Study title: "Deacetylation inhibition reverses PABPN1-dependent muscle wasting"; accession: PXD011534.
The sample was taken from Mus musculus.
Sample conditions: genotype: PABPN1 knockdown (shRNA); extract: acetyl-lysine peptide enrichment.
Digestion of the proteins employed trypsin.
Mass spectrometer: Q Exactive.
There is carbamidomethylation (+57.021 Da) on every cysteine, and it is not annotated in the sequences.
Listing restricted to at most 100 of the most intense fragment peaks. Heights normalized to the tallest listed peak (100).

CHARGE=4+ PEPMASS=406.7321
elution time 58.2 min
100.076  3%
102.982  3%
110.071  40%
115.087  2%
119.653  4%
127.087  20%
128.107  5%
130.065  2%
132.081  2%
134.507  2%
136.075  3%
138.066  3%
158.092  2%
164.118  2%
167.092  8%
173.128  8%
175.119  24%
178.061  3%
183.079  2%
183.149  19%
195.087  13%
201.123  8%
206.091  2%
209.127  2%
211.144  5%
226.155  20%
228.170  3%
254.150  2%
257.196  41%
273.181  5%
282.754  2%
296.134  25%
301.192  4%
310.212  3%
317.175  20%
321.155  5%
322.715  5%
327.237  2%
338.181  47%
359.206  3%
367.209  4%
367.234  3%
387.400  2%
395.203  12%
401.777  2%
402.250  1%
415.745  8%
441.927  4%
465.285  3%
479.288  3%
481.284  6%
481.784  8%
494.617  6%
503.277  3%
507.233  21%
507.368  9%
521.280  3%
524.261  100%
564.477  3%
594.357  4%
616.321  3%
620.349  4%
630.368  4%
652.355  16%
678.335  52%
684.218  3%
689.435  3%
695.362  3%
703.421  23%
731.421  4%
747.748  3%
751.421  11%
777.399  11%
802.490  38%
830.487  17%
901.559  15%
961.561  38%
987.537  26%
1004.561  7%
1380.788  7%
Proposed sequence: VTGHPK(+42.01)PIVKWYR as its M+1 isotope
Assignment confidence: 0.99
Mods: acetylation on K6
Species: Mus musculus
Stretches of unproven order: V1-T2, G3-H4, P5-K6, P7-I8
Fragment assignments: 175.119 is y1 +R, 338.181 is y2 +Y, 524.261 is y3 +W, 652.355 is y4 +K, 751.421 is y5 +V, 961.561 is y7 +PI, 481.284 is y7++, 201.123 is b2 +VT, 395.203 is b4 +GH, 158.092 is y1-NH3, 321.155 is y2-NH3, 507.233 is y3-NH3, 173.128 is a2, 367.209 is a4, 296.134 is internal TGH, 310.212 is internal PIV, 110.071 is Imm-H, 136.075 is Imm-Y, 481.784 is y7++ iso1